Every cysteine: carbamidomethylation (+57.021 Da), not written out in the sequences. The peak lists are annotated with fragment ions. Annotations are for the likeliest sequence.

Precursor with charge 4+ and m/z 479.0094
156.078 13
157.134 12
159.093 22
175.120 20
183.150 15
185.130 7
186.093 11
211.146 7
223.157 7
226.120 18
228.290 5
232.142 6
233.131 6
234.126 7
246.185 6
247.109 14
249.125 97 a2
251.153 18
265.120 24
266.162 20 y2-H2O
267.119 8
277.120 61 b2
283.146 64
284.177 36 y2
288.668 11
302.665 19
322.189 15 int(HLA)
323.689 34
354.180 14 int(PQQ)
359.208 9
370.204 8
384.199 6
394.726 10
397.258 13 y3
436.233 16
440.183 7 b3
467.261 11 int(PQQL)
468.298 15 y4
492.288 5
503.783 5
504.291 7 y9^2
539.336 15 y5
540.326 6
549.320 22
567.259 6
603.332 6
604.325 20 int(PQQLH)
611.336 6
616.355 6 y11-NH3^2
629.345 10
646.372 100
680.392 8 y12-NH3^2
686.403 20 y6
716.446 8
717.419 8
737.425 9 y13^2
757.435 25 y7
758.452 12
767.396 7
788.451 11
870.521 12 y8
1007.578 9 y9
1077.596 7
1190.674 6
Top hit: FEYPQQLHLAFAALHK, probability 99%
PTMs: none
Elemental formula: C92H133N23O22
Monoisotopic mass: 1911.9996 Da
Precursor error: +4.7 ppm
Bonds covered: 10 of 15
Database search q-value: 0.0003
Observed mass: 1912.008 Da
Order not shown by the fragments: F1-E2, P4-L7, H15-K16

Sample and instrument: The specimen is from Bombyx mori. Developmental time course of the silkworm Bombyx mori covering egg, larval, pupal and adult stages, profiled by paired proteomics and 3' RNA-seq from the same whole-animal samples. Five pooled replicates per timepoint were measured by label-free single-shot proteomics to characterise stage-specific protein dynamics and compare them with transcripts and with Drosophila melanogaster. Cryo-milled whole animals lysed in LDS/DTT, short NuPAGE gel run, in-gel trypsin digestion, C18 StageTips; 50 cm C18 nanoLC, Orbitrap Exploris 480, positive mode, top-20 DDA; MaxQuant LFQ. Conditions of this sample: material: whole animal; time: egg, freshly laid (white); stage: egg. Cleaved with trypsin. The mass spectrometer used was Orbitrap Exploris 480, with HCD as the fragmentation method.